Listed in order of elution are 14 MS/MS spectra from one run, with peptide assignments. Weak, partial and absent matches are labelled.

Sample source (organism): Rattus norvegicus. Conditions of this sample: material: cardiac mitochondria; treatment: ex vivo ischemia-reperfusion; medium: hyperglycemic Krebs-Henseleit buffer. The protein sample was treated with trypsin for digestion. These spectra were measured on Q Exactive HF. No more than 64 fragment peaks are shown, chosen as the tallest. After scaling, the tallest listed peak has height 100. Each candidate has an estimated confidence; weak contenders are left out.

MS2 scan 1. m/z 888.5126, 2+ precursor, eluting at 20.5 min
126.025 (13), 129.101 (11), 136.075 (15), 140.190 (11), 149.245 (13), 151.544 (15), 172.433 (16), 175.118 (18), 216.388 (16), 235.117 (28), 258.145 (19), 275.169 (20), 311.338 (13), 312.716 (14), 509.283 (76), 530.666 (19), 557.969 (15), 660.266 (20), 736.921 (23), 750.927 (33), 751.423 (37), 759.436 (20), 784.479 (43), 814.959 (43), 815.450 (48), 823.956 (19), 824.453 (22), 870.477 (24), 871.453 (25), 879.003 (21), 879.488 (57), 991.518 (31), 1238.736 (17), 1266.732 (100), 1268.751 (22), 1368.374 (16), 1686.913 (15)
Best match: RGLVMVKPGSIQPHQK as its M+1 isotope (confidence 75%)
Measured neutral mass: 1775.011 Da (M+1 peak)
What each peak is: 275.169 = y2 +QK | 509.283 = y4 +PH | 991.518 = y9 | 784.479 = b7 | 1266.732 = b12 | 750.927 = b14++ +PH | 814.959 = b15++ +Q | 129.101 = y1-H2O | 258.145 = y2-NH3 | 1238.736 = a12 | 879.003 = parent-H2O++ | 879.488 = parent-NH3++ | 235.117 = internal-PH | 751.423 = b14++ iso1

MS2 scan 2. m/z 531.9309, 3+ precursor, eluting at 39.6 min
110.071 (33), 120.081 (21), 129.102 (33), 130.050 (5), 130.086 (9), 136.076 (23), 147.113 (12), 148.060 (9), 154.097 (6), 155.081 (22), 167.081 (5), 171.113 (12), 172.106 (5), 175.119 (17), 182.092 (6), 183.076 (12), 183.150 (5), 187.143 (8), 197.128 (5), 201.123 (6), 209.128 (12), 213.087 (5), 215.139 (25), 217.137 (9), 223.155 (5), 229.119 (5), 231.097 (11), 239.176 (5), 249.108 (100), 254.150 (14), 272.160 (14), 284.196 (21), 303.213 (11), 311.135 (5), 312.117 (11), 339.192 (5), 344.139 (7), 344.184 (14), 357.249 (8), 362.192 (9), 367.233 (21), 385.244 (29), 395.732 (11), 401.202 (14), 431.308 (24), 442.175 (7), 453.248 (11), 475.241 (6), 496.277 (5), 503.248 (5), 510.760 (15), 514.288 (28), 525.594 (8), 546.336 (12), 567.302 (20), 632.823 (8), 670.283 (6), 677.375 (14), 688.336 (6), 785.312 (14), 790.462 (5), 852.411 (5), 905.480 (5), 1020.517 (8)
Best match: QAEMLDDLMDKRK as its M+1 isotope (confidence 99%)
Modified residues: none
Explained intensity: 34%
Backbone bonds with an ion: 10 of 12
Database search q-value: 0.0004
Measured neutral mass: 1592.771 Da (M+1 peak)
What each peak is: 147.113 = y1 +K | 303.213 = y2 +R | 431.308 = y3 +K | 546.336 = y4 +D | 677.375 = y5 +M | 339.192 = y5++ | 790.462 = y6 +L | 395.732 = y6++ | 905.480 = y7 +D | 453.248 = y7++ | 1020.517 = y8 +D | 510.760 = y8++ | 567.302 = y9++ +L | 632.823 = y10++ +M | 129.102 = y1-H2O | 130.086 = y1-NH3 | 688.336 = y11-H2O++ | 182.092 = b2-H2O | 183.076 = b2-NH3 | 311.135 = b3-H2O | 312.117 = b3-NH3 | 442.175 = b4-H2O | 670.283 = b6-H2O | 785.312 = b7-H2O | 172.106 = a2 | 525.594 = parent-H2O+++

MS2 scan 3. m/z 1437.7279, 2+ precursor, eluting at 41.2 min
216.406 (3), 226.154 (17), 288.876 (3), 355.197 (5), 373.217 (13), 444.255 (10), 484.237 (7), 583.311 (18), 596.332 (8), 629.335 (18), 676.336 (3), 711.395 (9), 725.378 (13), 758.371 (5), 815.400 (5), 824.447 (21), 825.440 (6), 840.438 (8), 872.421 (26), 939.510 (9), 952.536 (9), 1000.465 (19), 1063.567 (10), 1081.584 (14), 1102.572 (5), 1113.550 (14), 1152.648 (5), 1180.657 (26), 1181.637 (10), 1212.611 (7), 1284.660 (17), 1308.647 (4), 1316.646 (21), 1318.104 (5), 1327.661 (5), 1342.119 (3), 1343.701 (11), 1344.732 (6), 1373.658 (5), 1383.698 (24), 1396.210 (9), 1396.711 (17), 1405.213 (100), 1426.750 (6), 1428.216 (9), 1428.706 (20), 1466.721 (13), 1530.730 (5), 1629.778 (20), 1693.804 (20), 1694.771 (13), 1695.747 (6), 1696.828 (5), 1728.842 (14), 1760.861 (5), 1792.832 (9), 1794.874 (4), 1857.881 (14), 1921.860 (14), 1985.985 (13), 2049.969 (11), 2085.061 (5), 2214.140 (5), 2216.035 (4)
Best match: AGIPKEEVKEVYM[+15.9949]GNVIQGGEGQAPTR as its M+1 isotope (confidence 99%)
Modified residues: oxidation on M13
Explained intensity: 74%
Backbone bonds with an ion: 18 of 26
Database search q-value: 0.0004
Measured neutral mass: 2873.441 Da (M+1 peak)
What each peak is: 373.217 = y3 +PTR | 444.255 = y4 +A | 629.335 = y6 +GQ | 758.371 = y7 +E | 815.400 = y8 +G | 872.421 = y9 +G | 1000.465 = y10 +Q | 1113.550 = y11 +I | 1212.611 = y12 +V | 1383.698 = y14 +GN | 1530.730 = y15 +M[+15.9949] | 1693.804 = y16 +Y | 1792.832 = y17 +V | 1921.860 = y18 +E | 2049.969 = y19 +K | 1316.646 = y24++ | 596.332 = b6 | 725.378 = b7 +E | 824.447 = b8 +V | 952.536 = b9 +K | 1081.584 = b10 +E | 1180.657 = b11 +V | 1343.701 = b12 +Y | 1760.861 = b16 | 1308.647 = y13-H2O | 1466.721 = y15-CH4SO | 1629.778 = y16-CH4SO | 1985.985 = y19-CH4SO | 2085.061 = y20-CH4SO | 1063.567 = b10-H2O | 1426.750 = b13-CH4SO | 1152.648 = a11 | 1405.213 = parent-CH4SO++ | 1428.216 = parent-H2O++ | 1428.706 = parent-NH3++ | 226.154 = internal-PK | 355.197 = internal-PKE | 484.237 = internal-PKEE | 711.395 = internal-PKEEVK

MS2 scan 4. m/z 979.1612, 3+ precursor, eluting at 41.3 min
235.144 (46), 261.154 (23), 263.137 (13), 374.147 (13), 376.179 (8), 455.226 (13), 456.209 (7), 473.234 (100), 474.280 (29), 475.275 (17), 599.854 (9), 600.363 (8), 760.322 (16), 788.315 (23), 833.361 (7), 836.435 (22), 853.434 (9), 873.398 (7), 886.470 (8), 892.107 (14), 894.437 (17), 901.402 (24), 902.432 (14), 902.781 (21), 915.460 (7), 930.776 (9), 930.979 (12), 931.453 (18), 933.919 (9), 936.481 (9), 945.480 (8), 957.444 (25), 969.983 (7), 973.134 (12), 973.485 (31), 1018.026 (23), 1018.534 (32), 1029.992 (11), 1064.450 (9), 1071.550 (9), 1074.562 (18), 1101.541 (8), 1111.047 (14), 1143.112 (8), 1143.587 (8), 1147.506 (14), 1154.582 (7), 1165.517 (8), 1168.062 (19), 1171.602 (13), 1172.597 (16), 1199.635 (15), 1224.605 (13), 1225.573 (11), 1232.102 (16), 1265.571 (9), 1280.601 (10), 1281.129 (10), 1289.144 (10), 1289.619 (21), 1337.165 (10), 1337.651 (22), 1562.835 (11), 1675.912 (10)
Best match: YVDSEGHLYTVPIREQGNIYKPN[+0.9840]NK (confidence 80%) or YVDSEGHLYTVPIREQGNIYKPNN[+0.9840]K (confidence 10%)
Measured neutral mass: 2934.462 Da
What each peak is, assuming the first: 261.154 = y2 +NK | 376.179 = y3 +N[+0.9840] | 473.234 = y4 +P | 836.435 = y14++ | 936.481 = y16++ +TV | 1018.026 = y17++ +Y | 1074.562 = y18++ +L | 1143.112 = y19++ +H | 1171.602 = y20++ +G | 853.434 = y22+++ +SE | 1337.165 = y23++ +D | 263.137 = b2 +YV | 788.315 = b7 | 901.402 = b8 +L | 1064.450 = b9 +Y | 1165.517 = b10 +T | 1029.992 = b18++ | 1168.062 = b20++ +IY | 1232.102 = b21++ +K | 456.209 = y4-NH3 | 1147.506 = b10-H2O | 235.144 = a2 | 760.322 = a7 | 873.398 = a8 | 973.134 = parent-H2O+++ | 973.485 = parent-NH3+++ | 1018.534 = y17++ iso1

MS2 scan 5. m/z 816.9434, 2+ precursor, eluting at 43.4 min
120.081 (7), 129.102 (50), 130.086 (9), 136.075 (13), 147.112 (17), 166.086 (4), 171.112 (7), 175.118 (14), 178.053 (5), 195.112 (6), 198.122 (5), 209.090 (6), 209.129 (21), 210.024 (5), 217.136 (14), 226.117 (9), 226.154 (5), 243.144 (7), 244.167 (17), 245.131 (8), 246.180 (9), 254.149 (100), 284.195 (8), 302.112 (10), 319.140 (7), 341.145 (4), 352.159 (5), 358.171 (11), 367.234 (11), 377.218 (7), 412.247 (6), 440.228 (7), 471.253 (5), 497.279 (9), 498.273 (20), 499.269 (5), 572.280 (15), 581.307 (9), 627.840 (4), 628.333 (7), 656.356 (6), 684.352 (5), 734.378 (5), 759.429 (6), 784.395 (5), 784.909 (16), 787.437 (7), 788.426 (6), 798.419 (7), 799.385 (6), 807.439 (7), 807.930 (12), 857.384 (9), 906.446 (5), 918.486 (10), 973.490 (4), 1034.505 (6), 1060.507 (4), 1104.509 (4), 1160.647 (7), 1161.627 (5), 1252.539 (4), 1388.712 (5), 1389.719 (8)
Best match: NKDIN[+0.9840]KAILEDMVK as its M+1 isotope (confidence 85%)
Modified residues: deamidation on N5
Explained intensity: 30%
Backbone bonds with an ion: 9 of 13
Measured neutral mass: 1631.872 Da (M+1 peak)
What each peak is: 147.112 = y1 +K | 246.180 = y2 +V | 377.218 = y3 +M | 734.378 = y6 +LED | 918.486 = y8 +AI | 1161.627 = y10 +N[+0.9840]K | 581.307 = y10++ | 1389.719 = y12 +DI | 759.429 = y13++ +K | 243.144 = b2 +NK | 358.171 = b3 +D | 471.253 = b4 +I | 628.333 = b11++ | 129.102 = y1-H2O | 130.086 = y1-NH3 | 226.117 = b2-NH3 | 341.145 = b3-NH3 | 807.439 = parent-H2O++ | 807.930 = parent-NH3++

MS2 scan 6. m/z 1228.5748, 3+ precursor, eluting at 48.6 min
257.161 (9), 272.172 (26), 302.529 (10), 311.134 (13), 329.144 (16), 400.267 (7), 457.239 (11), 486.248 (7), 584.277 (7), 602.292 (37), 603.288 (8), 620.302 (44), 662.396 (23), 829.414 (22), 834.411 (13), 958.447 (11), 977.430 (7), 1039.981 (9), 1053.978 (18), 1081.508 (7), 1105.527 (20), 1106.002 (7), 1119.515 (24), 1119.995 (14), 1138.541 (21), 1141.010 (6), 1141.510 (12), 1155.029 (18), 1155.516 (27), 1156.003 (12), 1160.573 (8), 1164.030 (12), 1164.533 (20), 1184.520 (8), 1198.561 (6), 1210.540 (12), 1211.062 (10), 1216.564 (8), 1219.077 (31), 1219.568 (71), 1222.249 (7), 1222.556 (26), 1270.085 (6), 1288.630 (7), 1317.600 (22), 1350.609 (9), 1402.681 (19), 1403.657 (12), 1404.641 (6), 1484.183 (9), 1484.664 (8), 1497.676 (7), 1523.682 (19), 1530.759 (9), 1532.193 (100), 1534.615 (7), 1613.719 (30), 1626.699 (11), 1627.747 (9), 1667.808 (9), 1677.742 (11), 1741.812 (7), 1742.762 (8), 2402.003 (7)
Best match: EAQKYPNAELAWC[+125.0477]QEEHKNQGYYDYVKPR as its M+1 isotope (confidence 99%)
Modified residues: N-ethylmaleimide on C13
Explained intensity: 49%
Backbone bonds with an ion: 14 of 28
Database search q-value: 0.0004
Measured neutral mass: 3682.703 Da (M+1 peak)
What each peak is: 272.172 = y2 +PR | 400.267 = y3 +K | 662.396 = y5 +YV | 1160.573 = y9 | 1288.630 = y10 +Q | 1402.681 = y11 +N | 1530.759 = y12 +K | 1667.808 = y13 +H | 834.411 = y13++ | 1141.510 = y17++ | 1270.085 = y19++ +AW | 1532.193 = y24++ | 1613.719 = y25++ +Y | 1741.812 = y27++ +QK | 329.144 = b3 +EAQ | 457.239 = b4 +K | 620.302 = b5 +Y | 1141.010 = b18++ | 1317.600 = y20-H2O++ | 1523.682 = y24-NH3++ | 311.134 = b3-H2O | 602.292 = b5-H2O | 603.288 = b5-NH3 | 1198.561 = b11-NH3 | 1222.249 = parent-H2O+++ | 1222.556 = parent-NH3+++ | 257.161 = internal-QK

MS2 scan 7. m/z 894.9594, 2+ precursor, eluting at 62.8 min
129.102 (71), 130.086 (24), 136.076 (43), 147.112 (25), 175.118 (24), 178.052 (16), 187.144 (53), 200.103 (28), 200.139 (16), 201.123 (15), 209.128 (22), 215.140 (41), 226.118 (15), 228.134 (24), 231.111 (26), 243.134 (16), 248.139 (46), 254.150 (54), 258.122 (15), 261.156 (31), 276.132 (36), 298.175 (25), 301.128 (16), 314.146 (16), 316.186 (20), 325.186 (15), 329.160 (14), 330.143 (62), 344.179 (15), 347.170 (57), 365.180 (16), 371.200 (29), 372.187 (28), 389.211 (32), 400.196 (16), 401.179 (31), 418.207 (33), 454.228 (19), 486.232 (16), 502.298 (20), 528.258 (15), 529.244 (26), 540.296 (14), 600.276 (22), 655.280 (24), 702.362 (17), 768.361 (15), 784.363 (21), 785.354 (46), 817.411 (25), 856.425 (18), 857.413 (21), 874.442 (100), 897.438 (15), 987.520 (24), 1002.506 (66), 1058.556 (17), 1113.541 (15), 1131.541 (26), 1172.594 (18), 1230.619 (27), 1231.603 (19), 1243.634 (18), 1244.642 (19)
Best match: QFAAQANAIGPW[+31.9898]IQNK (confidence 90%)
Modified residues: dioxidation on W12
Explained intensity: 58%
Backbone bonds with an ion: 13 of 15
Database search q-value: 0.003
Measured neutral mass: 1787.904 Da
What each peak is: 147.112 = y1 +K | 261.156 = y2 +N | 389.211 = y3 +Q | 502.298 = y4 +I | 817.411 = y6 +PW[+31.9898] | 874.442 = y7 +G | 987.520 = y8 +I | 1058.556 = y9 +A | 1172.594 = y10 +N | 1243.634 = y11 +A | 276.132 = b2 +QF | 347.170 = b3 +A | 418.207 = b4 +A | 129.102 = y1-H2O | 130.086 = y1-NH3 | 371.200 = y3-H2O | 372.187 = y3-NH3 | 857.413 = y7-NH3 | 258.122 = b2-H2O | 329.160 = b3-H2O | 330.143 = b3-NH3 | 400.196 = b4-H2O | 401.179 = b4-NH3 | 528.258 = b5-H2O | 529.244 = b5-NH3 | 600.276 = b6-NH3 | 784.363 = b8-H2O | 785.354 = b8-NH3 | 897.438 = b9-H2O | 248.139 = a2 | 200.103 = internal-AQ | 314.146 = internal-QAN | 486.232 = internal-IGPW[+31.9898] | 1244.642 = y11 iso1

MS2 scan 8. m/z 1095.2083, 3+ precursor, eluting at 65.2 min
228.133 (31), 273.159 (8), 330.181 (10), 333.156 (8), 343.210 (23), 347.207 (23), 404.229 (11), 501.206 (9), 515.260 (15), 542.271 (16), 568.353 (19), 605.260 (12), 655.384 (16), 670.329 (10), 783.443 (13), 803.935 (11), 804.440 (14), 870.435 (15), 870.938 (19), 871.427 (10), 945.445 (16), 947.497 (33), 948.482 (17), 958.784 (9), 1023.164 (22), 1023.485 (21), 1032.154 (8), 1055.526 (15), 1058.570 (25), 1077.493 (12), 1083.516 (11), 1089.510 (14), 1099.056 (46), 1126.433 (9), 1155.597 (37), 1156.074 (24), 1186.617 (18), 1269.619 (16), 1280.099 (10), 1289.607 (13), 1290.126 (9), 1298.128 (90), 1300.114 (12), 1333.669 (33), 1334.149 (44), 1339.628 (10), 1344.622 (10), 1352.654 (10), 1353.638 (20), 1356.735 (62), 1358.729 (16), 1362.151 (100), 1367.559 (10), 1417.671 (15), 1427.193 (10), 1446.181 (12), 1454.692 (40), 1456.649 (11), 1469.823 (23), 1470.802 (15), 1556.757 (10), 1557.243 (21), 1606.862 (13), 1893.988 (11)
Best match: GIGFGQGAGC[+125.0477]LSTDTGEHLGLQFQQSPKPAR as its M+1 isotope (confidence 99%)
Modified residues: N-ethylmaleimide on C10
Explained intensity: 62%
Backbone bonds with an ion: 20 of 30
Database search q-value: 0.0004
Measured neutral mass: 3282.603 Da (M+1 peak)
What each peak is: 343.210 = y3 +PAR | 568.353 = y5 +PK | 655.384 = y6 +S | 783.443 = y7 +Q | 1058.570 = y9 +FQ | 1186.617 = y10 +Q | 1356.735 = y12 +GL | 1469.823 = y13 +L | 1606.862 = y14 +H | 803.935 = y14++ | 1893.988 = y17 +TGE | 947.497 = y17++ | 1055.526 = y19++ +TD | 1099.056 = y20++ +S | 1155.597 = y21++ +L | 1269.619 = y22++ +C[+125.0477] | 1298.128 = y23++ +G | 1333.669 = y24++ +A | 1362.151 = y25++ +G | 1454.692 = y27++ +GQ | 1556.757 = y29++ +GF | 228.133 = b3 +GIG | 1289.607 = y23-NH3++ | 1353.638 = y25-NH3++ | 1417.671 = y26-NH3++ | 1446.181 = y27-NH3++ | 542.271 = b6-H2O | 670.329 = b8-H2O | 333.156 = internal-FGQ | 804.440 = y14++ iso1

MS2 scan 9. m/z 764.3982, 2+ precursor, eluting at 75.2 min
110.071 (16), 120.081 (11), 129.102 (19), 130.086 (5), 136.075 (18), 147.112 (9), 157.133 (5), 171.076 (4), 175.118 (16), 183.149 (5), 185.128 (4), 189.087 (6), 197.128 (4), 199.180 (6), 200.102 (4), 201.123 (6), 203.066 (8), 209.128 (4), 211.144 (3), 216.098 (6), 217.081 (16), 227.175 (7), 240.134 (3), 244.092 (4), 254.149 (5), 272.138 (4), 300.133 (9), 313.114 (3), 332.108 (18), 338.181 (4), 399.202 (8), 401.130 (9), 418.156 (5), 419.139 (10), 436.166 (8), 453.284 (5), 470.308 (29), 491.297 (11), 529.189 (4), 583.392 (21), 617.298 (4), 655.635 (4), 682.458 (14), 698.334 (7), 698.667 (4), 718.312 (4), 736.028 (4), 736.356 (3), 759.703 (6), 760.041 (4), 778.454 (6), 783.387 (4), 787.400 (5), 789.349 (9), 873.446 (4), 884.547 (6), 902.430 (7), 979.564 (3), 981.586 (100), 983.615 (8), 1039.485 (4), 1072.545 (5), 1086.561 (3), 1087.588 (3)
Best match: TDDSQPW[+15.9949]VLPVVR (confidence 75%)
Measured neutral mass: 1526.782 Da
What each peak is: 175.118 = y1 +R | 470.308 = y4 +PVV | 583.392 = y5 +L | 682.458 = y6 +V | 981.586 = y8 +PW[+15.9949] | 491.297 = y8++ | 217.081 = b2 +TD | 332.108 = b3 +D | 419.139 = b4 +S | 453.284 = y4-NH3 | 401.130 = b4-H2O | 529.189 = b5-H2O | 189.087 = a2 | 183.149 = internal-LP-CO | 197.128 = internal-PV | 203.066 = internal-DS | 211.144 = internal-LP | 216.098 = internal-SQ | 272.138 = internal-PW[+15.9949]-CO | 300.133 = internal-PW[+15.9949] | 399.202 = internal-PW[+15.9949]V

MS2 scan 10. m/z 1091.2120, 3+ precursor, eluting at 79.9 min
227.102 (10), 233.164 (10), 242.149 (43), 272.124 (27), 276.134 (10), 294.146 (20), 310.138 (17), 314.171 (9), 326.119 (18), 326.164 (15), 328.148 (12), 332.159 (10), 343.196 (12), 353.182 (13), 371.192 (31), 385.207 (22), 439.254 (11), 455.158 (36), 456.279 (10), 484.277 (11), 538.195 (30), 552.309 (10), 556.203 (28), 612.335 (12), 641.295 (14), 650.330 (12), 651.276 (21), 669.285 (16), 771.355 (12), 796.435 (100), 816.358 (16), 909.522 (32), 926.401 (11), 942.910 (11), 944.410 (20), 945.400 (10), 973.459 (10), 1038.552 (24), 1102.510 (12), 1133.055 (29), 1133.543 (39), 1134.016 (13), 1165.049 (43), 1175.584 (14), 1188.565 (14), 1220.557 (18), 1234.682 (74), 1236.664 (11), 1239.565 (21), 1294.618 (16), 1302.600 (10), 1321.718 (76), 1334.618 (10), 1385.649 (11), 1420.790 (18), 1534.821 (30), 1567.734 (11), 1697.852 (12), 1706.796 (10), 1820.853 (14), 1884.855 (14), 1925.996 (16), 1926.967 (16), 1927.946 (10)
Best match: VAAELQAGTC[+125.0477]YINNYNVSPVELPFGGYKK as its M+1 isotope (confidence 95%)
Modified residues: N-ethylmaleimide on C10
Explained intensity: 48%
Backbone bonds with an ion: 14 of 28
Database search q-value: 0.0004
Measured neutral mass: 3270.614 Da (M+1 peak)
What each peak is: 552.309 = y5 | 796.435 = y7 +PF | 909.522 = y8 +L | 1038.552 = y9 +E | 1234.682 = y11 +PV | 1321.718 = y12 +S | 1420.790 = y13 +V | 1534.821 = y14 +N | 1925.996 = y17 +NNY | 1294.618 = y22++ | 242.149 = b3 +VAA | 371.192 = b4 +E | 484.277 = b5 +L | 612.335 = b6 +Q | 1385.649 = y24-NH3++ | 353.182 = b4-H2O | 343.196 = a4 | 456.279 = a5 | 272.124 = internal-AAE | 314.171 = internal-AEL | 385.207 = internal-AAEL | 439.254 = internal-PVEL | 650.330 = internal-PFGGYK

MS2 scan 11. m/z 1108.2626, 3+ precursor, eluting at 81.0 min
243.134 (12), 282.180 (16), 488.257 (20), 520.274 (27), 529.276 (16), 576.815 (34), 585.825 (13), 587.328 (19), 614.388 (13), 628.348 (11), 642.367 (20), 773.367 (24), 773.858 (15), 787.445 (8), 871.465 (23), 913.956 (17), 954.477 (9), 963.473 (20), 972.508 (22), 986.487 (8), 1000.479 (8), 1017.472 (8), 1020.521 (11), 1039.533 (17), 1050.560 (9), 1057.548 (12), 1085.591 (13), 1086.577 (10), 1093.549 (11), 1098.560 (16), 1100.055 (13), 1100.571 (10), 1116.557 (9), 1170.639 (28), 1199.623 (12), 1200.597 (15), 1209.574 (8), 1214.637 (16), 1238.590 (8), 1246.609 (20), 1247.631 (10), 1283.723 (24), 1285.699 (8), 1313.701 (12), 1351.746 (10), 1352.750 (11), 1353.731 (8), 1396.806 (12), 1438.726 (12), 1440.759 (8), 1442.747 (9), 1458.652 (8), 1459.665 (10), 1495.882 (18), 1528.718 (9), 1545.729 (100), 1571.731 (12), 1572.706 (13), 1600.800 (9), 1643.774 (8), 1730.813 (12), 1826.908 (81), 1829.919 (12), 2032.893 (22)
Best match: VVIKEDGTQSLIIVPALPSDSGEWTVVAQNR as its M+1 isotope (confidence 90%)
Modified residues: none
Explained intensity: 52%
Backbone bonds with an ion: 10 of 30
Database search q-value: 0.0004
Measured neutral mass: 3321.766 Da (M+1 peak)
What each peak is: 488.257 = y4 | 587.328 = y5 +V | 787.445 = y7 +TV | 1246.609 = y11 | 1545.729 = y14 +PSD | 773.367 = y14++ | 1826.908 = y17 +PAL | 913.956 = y17++ | 1057.548 = b10 | 529.276 = b10++ | 1170.639 = b11 +L | 585.825 = b11++ | 1283.723 = b12 +I | 642.367 = b12++ | 1396.806 = b13 +I | 1495.882 = b14 +V | 1528.718 = y14-NH3 | 954.477 = y18-H2O++ | 1039.533 = b10-H2O | 520.274 = b10-H2O++ | 576.815 = b11-H2O++ | 282.180 = internal-PAL

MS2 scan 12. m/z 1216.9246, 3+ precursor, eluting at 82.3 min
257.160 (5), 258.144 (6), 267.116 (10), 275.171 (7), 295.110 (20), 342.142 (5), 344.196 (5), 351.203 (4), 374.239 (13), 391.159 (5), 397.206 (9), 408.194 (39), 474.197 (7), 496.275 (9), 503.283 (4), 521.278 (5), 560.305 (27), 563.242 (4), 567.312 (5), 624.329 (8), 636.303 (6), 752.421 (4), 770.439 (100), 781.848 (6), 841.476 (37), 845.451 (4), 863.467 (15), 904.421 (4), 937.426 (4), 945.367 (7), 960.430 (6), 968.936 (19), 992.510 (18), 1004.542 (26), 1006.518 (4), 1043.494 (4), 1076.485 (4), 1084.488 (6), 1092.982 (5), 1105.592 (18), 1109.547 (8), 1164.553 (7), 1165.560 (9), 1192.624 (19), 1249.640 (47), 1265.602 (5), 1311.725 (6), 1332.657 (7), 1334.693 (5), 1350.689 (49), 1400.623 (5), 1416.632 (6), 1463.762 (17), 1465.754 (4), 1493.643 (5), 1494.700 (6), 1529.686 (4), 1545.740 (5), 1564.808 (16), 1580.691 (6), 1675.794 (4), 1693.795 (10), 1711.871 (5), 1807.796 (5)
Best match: M[+15.9949]FILDKVEGDTC[+125.0477]SLNEFTITGSTYAPIGEVQK as its M+1 isotope (confidence 99%)
Modified residues: oxidation on M1 and N-ethylmaleimide on C12
Explained intensity: 87%
Backbone bonds with an ion: 26 of 31
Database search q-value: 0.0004
Measured neutral mass: 3647.752 Da (M+1 peak)
What each peak is: 275.171 = y2 +QK | 374.239 = y3 +V | 503.283 = y4 +E | 560.305 = y5 +G | 770.439 = y7 +PI | 841.476 = y8 +A | 1004.542 = y9 +Y | 1105.592 = y10 +T | 1192.624 = y11 +S | 1249.640 = y12 +G | 1350.689 = y13 +T | 1463.762 = y14 +I | 1564.808 = y15 +T | 1711.871 = y16 +F | 295.110 = b2 +M[+15.9949]F | 408.194 = b3 +I | 521.278 = b4 +L | 636.303 = b5 +D | 863.467 = b7 +KV | 992.510 = b8 +E | 1164.553 = b10 +GD | 1265.602 = b11 +T | 1493.643 = b12 +C[+125.0477] | 1580.691 = b13 +S | 1693.795 = b14 +L | 1807.796 = b15 +N | 904.421 = b15++ | 968.936 = b16++ +E | 1092.982 = b18++ +FT | 257.160 = y2-H2O | 258.144 = y2-NH3 | 752.421 = y7-H2O | 1332.657 = y13-H2O | 344.196 = b3-CH4SO | 845.451 = b7-H2O | 781.848 = b13-H2O++ | 1675.794 = b14-H2O | 960.430 = b16-NH3++ | 1084.488 = b18-NH3++ | 267.116 = a2 | 391.159 = internal-NEF | 397.206 = internal-PIGE | 496.275 = internal-PIGEV | 624.329 = internal-PIGEVQ | 1165.560 = b10 iso1

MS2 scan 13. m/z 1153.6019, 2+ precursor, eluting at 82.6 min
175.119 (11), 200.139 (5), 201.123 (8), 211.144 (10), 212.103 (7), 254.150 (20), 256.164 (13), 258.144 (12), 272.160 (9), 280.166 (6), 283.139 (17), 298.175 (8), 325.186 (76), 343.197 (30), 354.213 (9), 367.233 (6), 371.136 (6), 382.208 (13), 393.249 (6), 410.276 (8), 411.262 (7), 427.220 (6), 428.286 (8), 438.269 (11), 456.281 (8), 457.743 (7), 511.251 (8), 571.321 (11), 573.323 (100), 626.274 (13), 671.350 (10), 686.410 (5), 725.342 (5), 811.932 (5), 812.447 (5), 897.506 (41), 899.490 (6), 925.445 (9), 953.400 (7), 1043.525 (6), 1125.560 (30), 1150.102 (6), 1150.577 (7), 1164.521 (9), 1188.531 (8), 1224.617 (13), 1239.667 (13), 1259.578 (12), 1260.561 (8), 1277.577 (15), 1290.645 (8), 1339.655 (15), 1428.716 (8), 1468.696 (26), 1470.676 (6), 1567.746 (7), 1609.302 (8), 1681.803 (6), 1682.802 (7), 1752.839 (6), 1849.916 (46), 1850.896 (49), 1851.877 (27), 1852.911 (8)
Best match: AALSLPANVEDVC[+125.0477]PNIPSLEK as its M+1 isotope (confidence 99%)
Modified residues: N-ethylmaleimide on C13
Explained intensity: 66%
Backbone bonds with an ion: 13 of 20
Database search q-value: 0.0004
Measured neutral mass: 2305.189 Da (M+1 peak)
What each peak is: 573.323 = y5 | 686.410 = y6 +I | 897.506 = y8 +PN | 1125.560 = y9 +C[+125.0477] | 1224.617 = y10 +V | 1339.655 = y11 +D | 1468.696 = y12 +E | 1567.746 = y13 +V | 1681.803 = y14 +N | 1752.839 = y15 +A | 1849.916 = y16 +P | 925.445 = y16++ | 256.164 = b3 +AAL | 343.197 = b4 +S | 456.281 = b5 +L | 258.144 = y2-H2O | 325.186 = b4-H2O | 438.269 = b5-H2O | 428.286 = a5 | 201.123 = internal-LS | 211.144 = internal-LP | 212.103 = internal-PN | 254.150 = internal-ALS-H2O | 272.160 = internal-ALS | 280.166 = internal-SLP-H2O | 283.139 = internal-PAN | 298.175 = internal-SLP | 382.208 = internal-PANV | 411.262 = internal-LSLP | 427.220 = internal-PSLE | 511.251 = internal-PANVE | 626.274 = internal-PANVED | 1682.802 = y14 iso1

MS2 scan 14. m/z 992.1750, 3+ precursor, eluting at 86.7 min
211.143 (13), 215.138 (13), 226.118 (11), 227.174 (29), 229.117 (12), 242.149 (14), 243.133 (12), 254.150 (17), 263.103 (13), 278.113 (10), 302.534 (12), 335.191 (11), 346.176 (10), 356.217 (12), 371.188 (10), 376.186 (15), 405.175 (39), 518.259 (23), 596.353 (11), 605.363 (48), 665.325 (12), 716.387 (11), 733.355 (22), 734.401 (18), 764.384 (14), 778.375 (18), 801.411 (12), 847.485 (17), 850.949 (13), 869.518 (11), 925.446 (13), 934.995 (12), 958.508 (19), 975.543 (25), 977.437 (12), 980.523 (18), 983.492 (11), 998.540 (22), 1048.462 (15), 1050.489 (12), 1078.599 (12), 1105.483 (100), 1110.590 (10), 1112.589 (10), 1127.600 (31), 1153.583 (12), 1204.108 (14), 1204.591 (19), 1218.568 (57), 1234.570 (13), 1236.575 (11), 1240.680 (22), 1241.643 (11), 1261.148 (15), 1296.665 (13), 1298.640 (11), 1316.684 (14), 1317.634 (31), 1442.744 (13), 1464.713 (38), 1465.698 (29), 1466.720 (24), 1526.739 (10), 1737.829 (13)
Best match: LLEFQLALKDC[+125.0477]EEC[+125.0477]IQLEPTFIK as its M+1 isotope (confidence 90%)
Modified residues: N-ethylmaleimide on C11 and N-ethylmaleimide on C14
Explained intensity: 16%
Backbone bonds with an ion: 7 of 22
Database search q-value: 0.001
Measured neutral mass: 2973.503 Da (M+1 peak)
What each peak is: 605.363 = y5 | 734.401 = y6 +E | 847.485 = y7 +L | 975.543 = y8 +Q | 1316.684 = y10 +C[+125.0477]I | 227.174 = b2 +LL | 356.217 = b3 +E | 716.387 = y6-H2O | 958.508 = y8-NH3